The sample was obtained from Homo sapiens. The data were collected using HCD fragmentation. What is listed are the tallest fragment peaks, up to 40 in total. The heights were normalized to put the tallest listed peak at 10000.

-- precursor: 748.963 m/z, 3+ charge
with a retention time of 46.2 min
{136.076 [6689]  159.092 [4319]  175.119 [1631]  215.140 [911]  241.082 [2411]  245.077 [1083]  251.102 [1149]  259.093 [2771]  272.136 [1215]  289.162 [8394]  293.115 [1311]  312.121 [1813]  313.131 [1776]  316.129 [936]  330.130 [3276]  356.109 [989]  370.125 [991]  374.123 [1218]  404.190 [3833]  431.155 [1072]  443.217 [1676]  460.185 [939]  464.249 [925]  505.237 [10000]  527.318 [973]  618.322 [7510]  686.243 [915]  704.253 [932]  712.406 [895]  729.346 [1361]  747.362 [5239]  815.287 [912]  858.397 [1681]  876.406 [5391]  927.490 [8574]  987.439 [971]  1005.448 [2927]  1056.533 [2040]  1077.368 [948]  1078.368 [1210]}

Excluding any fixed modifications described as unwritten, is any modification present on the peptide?
No, none to report.

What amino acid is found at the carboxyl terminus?
R, that is, arginine.

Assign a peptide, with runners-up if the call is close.
  GSWEDEEEDYEEELTDNR	99%

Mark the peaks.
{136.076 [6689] [Y immonium]  159.092 [4319] [W immonium]  175.119 [1631] [y(1)]  215.140 [911] [LT internal]  241.082 [2411] [EE-H2O internal]  245.077 [1083] [ED internal]  251.102 [1149] [n/a]  259.093 [2771] [EE internal]  272.136 [1215] [y(2)-NH3]  289.162 [8394] [y(2)]  293.115 [1311] [YE internal]  312.121 [1813] [n/a]  313.131 [1776] [b(3)-H2O]  316.129 [936] [WE internal]  330.130 [3276] [n/a]  356.109 [989] [EDE-H2O internal]  370.125 [991] [n/a]  374.123 [1218] [EDE internal]  404.190 [3833] [y(3)]  431.155 [1072] [WED internal]  443.217 [1676] [n/a]  460.185 [939] [b(4)]  464.249 [925] [n/a]  505.237 [10000] [y(4)]  527.318 [973] [n/a]  618.322 [7510] [y(5)]  686.243 [915] [b(6)-H2O]  704.253 [932] [b(6)]  712.406 [895] [n/a]  729.346 [1361] [n/a]  747.362 [5239] [y(6)]  815.287 [912] [b(7)-H2O]  858.397 [1681] [y(7)-H2O]  876.406 [5391] [y(7)]  927.490 [8574] [n/a]  987.439 [971] [y(8)-H2O]  1005.448 [2927] [y(8)]  1056.533 [2040] [n/a]  1077.368 [948] [b(9)]  1078.368 [1210] [b(9)+i]}

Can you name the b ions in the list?
b4, b6 and b9.

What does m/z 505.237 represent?
m/z 505.237, ion y(4), the last 4 residues (TDNR), charge 1+.

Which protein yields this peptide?
Voltage-dependent L-type calcium channel subunit beta-1 (CACNB1, Q02641), residues 546 to 563.